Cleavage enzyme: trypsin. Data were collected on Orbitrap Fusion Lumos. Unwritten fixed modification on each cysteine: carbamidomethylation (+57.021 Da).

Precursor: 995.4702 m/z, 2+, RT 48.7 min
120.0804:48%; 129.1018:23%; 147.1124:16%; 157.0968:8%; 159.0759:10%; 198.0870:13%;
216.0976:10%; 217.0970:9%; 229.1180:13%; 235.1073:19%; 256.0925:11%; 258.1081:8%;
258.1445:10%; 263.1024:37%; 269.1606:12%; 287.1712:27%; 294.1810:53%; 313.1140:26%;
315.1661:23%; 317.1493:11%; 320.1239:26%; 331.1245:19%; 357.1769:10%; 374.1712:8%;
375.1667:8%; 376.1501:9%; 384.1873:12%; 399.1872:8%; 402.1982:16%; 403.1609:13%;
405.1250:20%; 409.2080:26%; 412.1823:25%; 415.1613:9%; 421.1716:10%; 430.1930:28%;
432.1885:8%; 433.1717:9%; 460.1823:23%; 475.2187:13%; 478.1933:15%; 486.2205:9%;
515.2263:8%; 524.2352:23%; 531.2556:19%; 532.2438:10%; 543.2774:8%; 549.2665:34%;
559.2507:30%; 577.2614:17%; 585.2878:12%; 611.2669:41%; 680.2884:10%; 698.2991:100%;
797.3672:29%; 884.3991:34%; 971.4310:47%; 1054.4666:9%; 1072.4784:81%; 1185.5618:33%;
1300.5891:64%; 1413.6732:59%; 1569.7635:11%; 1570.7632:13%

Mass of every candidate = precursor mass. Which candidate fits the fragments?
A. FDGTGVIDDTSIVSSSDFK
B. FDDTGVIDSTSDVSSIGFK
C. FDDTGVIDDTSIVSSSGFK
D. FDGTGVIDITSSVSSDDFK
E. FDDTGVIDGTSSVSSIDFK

D fits best.

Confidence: firm
Fragment annotation: y1 +K at 147.11, y2 +F at 294.18, y3 +D at 409.21, y4 +D at 524.24, y5 +S at 611.27, y6 +S at 698.30, y7 +V at 797.37, y8 +S at 884.40, y9 +S at 971.43, y9(2+) at 486.22, y10 +T at 1072.48, y11 +I at 1185.56, y12 +D at 1300.59, y13 +I at 1413.67, y15 +GV at 1569.76, b2 +FD at 263.10, b3 +G at 320.12, b4 +T at 421.17, b5 +G at 478.19, b6 +V at 577.26, y1-H2O at 129.10, y6-H2O at 680.29, y10-H2O at 1054.47, b4-H2O at 403.16, b5-H2O at 460.18, b6-H2O at 559.25, a2 at 235.11, a6 at 549.27, int GV at 157.10, int GT at 159.08, int GTG-H2O at 198.09, int GTG at 216.10, int ID at 229.12, int TGV at 258.14, int GTGV at 315.17, int DGTG at 331.12, int SSDD at 405.13, immonium F at 120.08, y15+i at 1570.76